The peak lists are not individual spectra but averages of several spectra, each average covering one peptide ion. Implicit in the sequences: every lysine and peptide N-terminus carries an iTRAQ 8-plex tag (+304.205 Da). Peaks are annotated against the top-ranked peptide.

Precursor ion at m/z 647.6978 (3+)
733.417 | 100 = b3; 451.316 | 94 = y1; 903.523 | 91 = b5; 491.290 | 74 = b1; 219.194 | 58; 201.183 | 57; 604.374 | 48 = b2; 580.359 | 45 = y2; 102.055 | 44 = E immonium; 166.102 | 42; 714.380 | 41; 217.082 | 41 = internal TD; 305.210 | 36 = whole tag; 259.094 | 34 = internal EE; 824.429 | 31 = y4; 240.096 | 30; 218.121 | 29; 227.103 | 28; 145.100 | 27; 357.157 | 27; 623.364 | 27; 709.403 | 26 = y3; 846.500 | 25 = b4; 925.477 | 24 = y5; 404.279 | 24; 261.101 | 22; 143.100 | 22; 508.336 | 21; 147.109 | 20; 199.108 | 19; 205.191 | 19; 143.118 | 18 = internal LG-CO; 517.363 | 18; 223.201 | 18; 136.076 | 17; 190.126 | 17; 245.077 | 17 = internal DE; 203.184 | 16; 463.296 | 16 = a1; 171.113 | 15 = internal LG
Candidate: WLELGLTDEEK, 99%
Modifications: only the fixed ones; Calculated monoisotopic mass: 1940.0716 Da; Matched intensity: 57%; Stretches of unproven order: none

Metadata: Sample source (organism): Escherichia coli. Dissociation method: HCD.